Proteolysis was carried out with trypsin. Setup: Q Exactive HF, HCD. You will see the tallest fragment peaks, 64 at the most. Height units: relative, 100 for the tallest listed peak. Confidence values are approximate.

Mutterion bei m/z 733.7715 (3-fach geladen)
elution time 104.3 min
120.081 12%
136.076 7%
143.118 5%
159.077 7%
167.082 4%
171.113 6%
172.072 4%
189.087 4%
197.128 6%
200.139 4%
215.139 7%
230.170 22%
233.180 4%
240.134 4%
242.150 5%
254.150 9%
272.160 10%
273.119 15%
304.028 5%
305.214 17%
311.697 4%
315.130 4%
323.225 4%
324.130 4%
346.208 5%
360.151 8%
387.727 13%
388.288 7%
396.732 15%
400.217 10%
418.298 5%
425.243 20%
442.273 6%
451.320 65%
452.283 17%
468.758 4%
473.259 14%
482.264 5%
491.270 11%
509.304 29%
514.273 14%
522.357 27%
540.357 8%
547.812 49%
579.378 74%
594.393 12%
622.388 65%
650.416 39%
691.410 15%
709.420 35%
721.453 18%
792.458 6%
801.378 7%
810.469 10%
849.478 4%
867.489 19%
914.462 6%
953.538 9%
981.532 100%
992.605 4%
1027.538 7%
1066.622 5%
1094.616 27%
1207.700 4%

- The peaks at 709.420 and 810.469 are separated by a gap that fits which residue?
  Observed difference: 101.049. Matching residue: threonine (T). Residue mass: 101.048.

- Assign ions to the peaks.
  * 451.320 = y1
* 522.357 = y2
* 579.378 = y3
* 650.416 = y4
* 721.453 = y5
* 992.605 = y8
* 452.283 = b1
* 509.304 = b2
* 622.388 = b3
* 709.420 = b4
* 810.469 = b5
* 867.489 = b6
* 981.532 = b7
* 1094.616 = b8
* 1207.700 = b9
* 691.410 = b4-H2O
* 792.458 = b5-H2O
* 849.478 = b6-H2O
* 594.393 = a3
* 953.538 = a7
* 1066.622 = a8
* 143.118 = internal-GI-CO
* 159.077 = internal-TG
* 171.113 = internal-GI
* 172.072 = internal-GN
* 189.087 = internal-ST
* 197.128 = internal-IT-H2O
* 215.139 = internal-IT
* 242.150 = internal-GLA
* 254.150 = internal-ITG-H2O
* 272.160 = internal-ITG
* 273.119 = internal-TGN
* 360.151 = internal-STGN
* 120.081 = immonium F
* 305.214 = cleaved tag

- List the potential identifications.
  (tmtpro)-FGISTGNIITGLAAGAK(tmtpro)
Conf.: 99%

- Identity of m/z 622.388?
  m/z 622.388: b3, the first 3 residues (FGI), charge 1+.

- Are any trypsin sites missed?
  The peptide contains none.